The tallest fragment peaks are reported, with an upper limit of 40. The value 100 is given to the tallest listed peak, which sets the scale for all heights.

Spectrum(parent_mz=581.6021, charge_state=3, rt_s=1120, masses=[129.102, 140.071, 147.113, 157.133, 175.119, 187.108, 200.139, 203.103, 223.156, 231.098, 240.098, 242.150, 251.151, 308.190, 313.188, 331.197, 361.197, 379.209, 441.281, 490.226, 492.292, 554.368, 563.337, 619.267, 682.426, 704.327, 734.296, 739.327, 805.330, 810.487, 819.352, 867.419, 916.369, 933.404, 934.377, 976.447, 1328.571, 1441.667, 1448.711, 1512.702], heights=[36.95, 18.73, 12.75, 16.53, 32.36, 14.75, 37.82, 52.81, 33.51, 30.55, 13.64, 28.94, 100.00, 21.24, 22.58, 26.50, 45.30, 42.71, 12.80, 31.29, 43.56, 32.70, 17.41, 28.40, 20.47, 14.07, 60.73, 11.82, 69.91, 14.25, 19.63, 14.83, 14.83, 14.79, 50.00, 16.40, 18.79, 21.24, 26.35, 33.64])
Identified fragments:
147.113: y1 +K
739.327: y6
867.419: y7 +K
1328.571: y11
1441.667: y12 +L
1512.702: y13 +A
231.098: b2 +TE
129.102: y1-H2O
1448.711: y13-CH4SO
203.103: a2
Possible identities:
1. TEALM(ox)DAQKEDFNSK [0.90]
Mods: oxidation on M5
Elemental formula: C72H115N19O29S
Monoisotopic mass: 1741.7829 Da
Error: +0.9 ppm
Species: Homo sapiens
Precursor neutral mass: 1741.784 Da
Residues whose order the peaks leave open: T1-E2, M5-Q8, E10-S14

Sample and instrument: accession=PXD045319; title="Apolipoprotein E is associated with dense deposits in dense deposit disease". Origin (species): Homo sapiens. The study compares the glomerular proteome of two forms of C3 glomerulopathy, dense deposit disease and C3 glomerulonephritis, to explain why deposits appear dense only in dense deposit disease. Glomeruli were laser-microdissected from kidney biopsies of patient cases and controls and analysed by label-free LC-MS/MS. Proteins were proteolysed with trypsin.